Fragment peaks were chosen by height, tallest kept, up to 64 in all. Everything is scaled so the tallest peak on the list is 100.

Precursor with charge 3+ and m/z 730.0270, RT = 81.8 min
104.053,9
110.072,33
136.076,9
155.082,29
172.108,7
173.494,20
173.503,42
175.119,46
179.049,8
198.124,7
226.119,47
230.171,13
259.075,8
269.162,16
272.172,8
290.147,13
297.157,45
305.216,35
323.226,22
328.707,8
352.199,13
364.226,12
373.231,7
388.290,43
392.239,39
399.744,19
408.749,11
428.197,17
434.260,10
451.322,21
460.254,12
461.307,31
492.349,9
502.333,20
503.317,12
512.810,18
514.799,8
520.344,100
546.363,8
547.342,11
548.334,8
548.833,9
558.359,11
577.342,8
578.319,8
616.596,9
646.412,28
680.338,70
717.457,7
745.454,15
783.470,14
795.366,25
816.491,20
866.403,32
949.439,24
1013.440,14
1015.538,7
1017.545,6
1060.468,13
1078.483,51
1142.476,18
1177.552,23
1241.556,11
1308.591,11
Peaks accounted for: 175.12 y1, 290.15 y2, 460.25 y4, 680.34 y6, 795.37 y7, 866.40 y8, 1013.44 y9, 1142.48 y10, 1241.56 y11, 520.34 b2, 745.45 b5, 373.23 b5²⁺, 816.49 b6, 408.75 b6²⁺, 949.44 y9-CH4SO, 1078.48 y10-CH4SO, 1177.55 y11-CH4SO, 1308.59 y12-CH4SO, 502.33 b2-H2O, 503.32 b2-NH3, 328.71 b4-H2O²⁺, 364.23 b5-H2O²⁺, 399.74 b6-H2O²⁺, 514.80 b8-H2O²⁺, 492.35 a2, 717.46 a5, 226.12 internal PGA, 297.16 internal PGAA, 428.20 internal PGAAM, 104.05 imm M, 136.08 imm Y, 305.22 intact tag
Candidate peptides:
#1 SK[TMTpro]PGAAMVEM[Oxidation]ADGYAVDR (confidence 0.99)
Formula: C86[13C]7H151N23[15N]2O31S2; Monoisotopic mass: 2187.0625 Da; Mass error: -1.5 ppm; Matched intensity: 59%; Bond coverage: 12 of 17; Taxon: Mus musculus; Stretches of unproven order: S1-K2, P3-A5, G13-Y14, A15-V16

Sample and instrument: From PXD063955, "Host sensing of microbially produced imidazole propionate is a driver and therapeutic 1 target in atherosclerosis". The sample analysed here came from Mus musculus. Cleaved with trypsin. Measured on Orbitrap Fusion (HCD).